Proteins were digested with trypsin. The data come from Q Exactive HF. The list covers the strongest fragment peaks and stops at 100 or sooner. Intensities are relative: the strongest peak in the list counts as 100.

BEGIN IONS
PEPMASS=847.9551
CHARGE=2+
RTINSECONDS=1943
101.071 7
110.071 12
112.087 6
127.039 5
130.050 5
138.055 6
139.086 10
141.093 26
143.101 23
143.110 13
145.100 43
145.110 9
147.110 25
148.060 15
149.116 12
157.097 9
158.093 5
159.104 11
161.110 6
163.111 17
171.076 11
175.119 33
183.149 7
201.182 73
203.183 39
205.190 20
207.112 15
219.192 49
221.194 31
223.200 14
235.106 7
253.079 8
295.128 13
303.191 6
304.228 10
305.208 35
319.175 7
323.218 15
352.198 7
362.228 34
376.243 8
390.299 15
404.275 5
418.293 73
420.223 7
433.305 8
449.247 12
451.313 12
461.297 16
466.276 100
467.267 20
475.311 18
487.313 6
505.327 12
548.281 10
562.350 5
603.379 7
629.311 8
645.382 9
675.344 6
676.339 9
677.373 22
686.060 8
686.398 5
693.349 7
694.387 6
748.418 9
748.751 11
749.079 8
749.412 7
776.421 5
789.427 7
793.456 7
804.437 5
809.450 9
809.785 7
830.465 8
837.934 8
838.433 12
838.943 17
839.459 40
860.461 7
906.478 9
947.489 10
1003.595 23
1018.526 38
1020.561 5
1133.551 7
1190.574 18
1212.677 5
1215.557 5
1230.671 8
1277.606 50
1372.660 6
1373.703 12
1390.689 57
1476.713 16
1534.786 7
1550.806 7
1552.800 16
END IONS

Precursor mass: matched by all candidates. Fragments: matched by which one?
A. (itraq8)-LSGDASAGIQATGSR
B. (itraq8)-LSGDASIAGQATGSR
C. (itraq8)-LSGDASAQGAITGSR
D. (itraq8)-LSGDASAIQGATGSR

Choice D, (itraq8)-LSGDASAIQGATGSR.

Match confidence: confident, 99%
Marked peaks: 101.071 -> imm(Q), 112.087 -> imm(R-NH3), 158.093 -> y1-NH3, 175.119 -> y1, 319.175 -> y3, 390.299 -> a1, 418.293 -> b1, 420.223 -> y4, 487.313 -> b2-H2O, 505.327 -> b2, 548.281 -> y6, 562.350 -> b3, 676.339 -> y7, 677.373 -> b4, 748.418 -> b5, 789.427 -> y8, 838.943 -> p-H2O++, 860.461 -> y9, 906.478 -> b7, 947.489 -> y10, 1018.526 -> y11, 1133.551 -> y12, 1190.574 -> y13, 1277.606 -> y14